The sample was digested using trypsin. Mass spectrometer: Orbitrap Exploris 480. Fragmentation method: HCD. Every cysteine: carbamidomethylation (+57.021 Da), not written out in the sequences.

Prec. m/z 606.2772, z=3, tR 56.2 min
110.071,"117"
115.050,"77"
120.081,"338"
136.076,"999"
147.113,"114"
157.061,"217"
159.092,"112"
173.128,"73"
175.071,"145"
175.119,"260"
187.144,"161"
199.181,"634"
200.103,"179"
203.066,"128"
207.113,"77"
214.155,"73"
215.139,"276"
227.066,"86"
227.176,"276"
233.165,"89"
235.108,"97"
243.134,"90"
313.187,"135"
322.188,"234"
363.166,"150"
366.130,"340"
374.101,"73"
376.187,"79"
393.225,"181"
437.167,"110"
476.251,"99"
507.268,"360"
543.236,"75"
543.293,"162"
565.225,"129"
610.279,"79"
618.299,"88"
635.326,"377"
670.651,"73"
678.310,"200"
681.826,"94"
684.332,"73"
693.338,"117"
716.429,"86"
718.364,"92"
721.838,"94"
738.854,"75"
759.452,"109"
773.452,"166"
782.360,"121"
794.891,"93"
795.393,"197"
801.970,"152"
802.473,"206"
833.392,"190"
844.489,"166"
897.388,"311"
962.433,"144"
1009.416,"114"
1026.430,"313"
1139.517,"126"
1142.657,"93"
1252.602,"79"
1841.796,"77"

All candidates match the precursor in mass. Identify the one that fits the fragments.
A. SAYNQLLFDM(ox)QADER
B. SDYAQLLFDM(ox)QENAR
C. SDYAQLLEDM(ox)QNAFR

C (SDYAQLLEDM(ox)QNAFR).

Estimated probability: 99%
Annotation: imm(F) 120.081, imm(Y) 136.076, a2 175.071, y1 175.119, int LL-CO 199.181, int AQ 200.103, b2 203.066, int YA-CO 207.113, int LE-CO 215.139, int LL 227.176, int YA 235.108, int LE 243.134, int AQL 313.187, y2 322.188, int YAQ 363.166, b3 366.130, y3 393.225, b4 437.167, int YAQL 476.251, y4 507.268, b5 565.225, y5-NH3 618.299, y5 635.326, b6 678.310, y11-H2O++ 681.826, y6-CH4SO 718.364, y6 782.360, y7-CH4SO 833.392, y7 897.388, y8-CH4SO 962.433, y8 1026.430, y9 1139.517, y10 1252.602